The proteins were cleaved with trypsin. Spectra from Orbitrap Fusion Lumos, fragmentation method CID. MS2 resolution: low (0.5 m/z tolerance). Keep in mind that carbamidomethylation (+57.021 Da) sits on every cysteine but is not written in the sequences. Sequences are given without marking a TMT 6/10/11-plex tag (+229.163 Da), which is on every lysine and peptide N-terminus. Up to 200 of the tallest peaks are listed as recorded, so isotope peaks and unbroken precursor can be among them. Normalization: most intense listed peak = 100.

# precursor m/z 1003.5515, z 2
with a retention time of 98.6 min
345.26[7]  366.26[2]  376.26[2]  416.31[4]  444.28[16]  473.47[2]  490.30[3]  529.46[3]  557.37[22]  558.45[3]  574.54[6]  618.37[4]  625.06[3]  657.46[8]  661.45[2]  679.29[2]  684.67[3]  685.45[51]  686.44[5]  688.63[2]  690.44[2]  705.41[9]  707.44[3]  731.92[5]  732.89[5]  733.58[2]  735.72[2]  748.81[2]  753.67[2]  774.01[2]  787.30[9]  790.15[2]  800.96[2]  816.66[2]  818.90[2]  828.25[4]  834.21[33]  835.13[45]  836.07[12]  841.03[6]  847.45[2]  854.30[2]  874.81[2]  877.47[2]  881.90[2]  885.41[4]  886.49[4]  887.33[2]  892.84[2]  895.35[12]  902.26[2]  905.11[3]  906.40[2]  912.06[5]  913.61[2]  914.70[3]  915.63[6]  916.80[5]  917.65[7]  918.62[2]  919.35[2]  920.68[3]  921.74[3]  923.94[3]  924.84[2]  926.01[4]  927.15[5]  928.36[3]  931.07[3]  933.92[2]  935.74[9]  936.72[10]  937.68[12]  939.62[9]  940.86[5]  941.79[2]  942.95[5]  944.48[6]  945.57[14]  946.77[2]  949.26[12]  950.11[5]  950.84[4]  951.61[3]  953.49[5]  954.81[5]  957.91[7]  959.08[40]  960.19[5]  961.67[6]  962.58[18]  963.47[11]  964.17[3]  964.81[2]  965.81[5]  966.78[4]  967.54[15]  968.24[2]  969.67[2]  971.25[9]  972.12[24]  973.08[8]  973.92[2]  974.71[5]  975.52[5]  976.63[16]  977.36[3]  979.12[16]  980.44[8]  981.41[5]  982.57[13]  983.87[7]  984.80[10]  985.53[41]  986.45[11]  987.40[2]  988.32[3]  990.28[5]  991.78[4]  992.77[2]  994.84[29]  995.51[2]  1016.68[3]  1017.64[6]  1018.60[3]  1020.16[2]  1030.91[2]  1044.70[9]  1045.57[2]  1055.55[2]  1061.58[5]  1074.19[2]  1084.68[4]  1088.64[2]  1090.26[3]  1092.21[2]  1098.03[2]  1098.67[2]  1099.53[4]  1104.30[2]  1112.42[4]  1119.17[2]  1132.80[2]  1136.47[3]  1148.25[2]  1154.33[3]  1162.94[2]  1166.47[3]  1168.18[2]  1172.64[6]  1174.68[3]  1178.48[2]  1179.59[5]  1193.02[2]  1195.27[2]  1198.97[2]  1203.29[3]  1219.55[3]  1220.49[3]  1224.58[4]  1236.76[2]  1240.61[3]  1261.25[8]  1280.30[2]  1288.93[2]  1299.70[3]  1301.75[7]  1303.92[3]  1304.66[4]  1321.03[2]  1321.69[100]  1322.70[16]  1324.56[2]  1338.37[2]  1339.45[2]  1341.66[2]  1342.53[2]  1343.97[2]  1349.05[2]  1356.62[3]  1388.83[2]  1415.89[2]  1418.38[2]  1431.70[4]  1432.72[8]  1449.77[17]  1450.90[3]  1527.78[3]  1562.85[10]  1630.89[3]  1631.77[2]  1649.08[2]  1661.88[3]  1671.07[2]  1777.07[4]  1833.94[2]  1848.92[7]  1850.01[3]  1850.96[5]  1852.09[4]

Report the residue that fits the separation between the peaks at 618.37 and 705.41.
Delta = 87.04; match: serine (S) (residue mass 87.03).

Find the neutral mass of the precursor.
Neutral mass: 2005.088 Da; formula: (m/z − 1.00728) × 2.

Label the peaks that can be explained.
y1 +K at 376.26, y2 +N at 490.30, y3 +Q at 618.37, y4 +S at 705.41, y6 +QE at 962.58, y7 +V at 1061.58, y8 +Y at 1224.58, y9 +P at 1321.69, y10 +Q at 1449.77, y11 +L at 1562.85, y12 +V at 1661.88, b1 +D at 345.26, b2 +V at 444.28, b3 +L at 557.37, b4 +Q at 685.45, b6 +PY at 945.57, b7 +V at 1044.70, b8 +Q at 1172.64, b9 +E at 1301.75, b10 +S at 1388.83, b12 +QN at 1630.89, y6-H2O at 944.48, y9-NH3 at 1304.66, y10-NH3 at 1432.72, a2 at 416.31, a3 at 529.46, a4 at 657.46, parent-H2O++ at 994.84, b3 iso1 at 558.45, b4 iso1 at 686.44, b6 iso1 at 946.77, y6 iso1 at 963.47, b7 iso1 at 1045.57, y9 iso1 at 1322.70, y10 iso1 at 1450.90, b12 iso1 at 1631.77

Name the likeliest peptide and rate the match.
1. DVLQPYVQESQNK - very high, 99%

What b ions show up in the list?
b1, b2, b3, b4, b6, b7, b8, b9, b10 and b12.